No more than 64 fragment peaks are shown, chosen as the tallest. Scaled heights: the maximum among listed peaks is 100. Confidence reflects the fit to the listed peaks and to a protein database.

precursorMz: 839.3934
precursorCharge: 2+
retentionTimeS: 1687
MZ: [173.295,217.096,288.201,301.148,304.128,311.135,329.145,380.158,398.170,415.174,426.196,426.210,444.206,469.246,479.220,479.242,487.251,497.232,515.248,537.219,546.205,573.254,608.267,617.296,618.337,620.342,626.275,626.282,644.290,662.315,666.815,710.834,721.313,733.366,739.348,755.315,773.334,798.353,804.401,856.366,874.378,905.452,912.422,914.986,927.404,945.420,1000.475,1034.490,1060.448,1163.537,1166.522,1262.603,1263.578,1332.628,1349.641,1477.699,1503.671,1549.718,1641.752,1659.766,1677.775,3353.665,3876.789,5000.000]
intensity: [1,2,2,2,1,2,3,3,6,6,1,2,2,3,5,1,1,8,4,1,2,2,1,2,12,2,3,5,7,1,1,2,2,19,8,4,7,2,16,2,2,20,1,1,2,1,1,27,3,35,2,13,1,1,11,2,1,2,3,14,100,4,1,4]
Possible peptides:
* EAGASVEETADGC(+57.02)IIR | 99%
Mods: carbamidomethylation on C13
Chemical formula: C67H112N20O28S
Monoisotopic mass: 1676.7676 Da
Error: +2.8 ppm
Matched intensity: 80%
Bond coverage: 12 of 15
From protein: UDP-N-acetylglucosamine 1-carboxyvinyltransferase (murA, B8GZB1)
Position in protein: 273-288
Protein's organism: Caulobacter vibrioides
Neutral mass: 1676.772 Da
Stretches of unproven order: E1-A2, G12-I14
Peak labels: {"288.20": "y2", "618.34": "y5", "733.37": "y6", "804.40": "y7", "905.45": "y8", "1034.49": "y9", "1163.54": "y10", "1262.60": "y11", "1349.64": "y12", "710.83": "y13^2", "1477.70": "y14", "739.35": "y14^2", "329.15": "b4", "515.25": "b6", "644.29": "b7", "773.33": "b8", "874.38": "b9", "945.42": "b10", "1060.45": "b11", "1503.67": "b15", "1332.63": "y12-17", "666.82": "y12-17^2", "311.14": "b4-18", "398.17": "b5-18", "497.23": "b6-18", "626.28": "b7-18", "755.32": "b8-18", "856.37": "b9-18", "927.40": "b10-18", "301.15": "a4", "487.25": "a6", "1677.78": "p"}

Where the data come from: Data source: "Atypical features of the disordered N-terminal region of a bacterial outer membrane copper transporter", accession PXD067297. Species sampled: Caulobacter vibrioides NA1000. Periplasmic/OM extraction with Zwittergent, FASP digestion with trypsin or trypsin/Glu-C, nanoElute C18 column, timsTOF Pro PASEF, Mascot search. Conditions of this sample: strain: NA1000; medium: PYE. Digestion protease: trypsin. Measured on timsTOF Pro.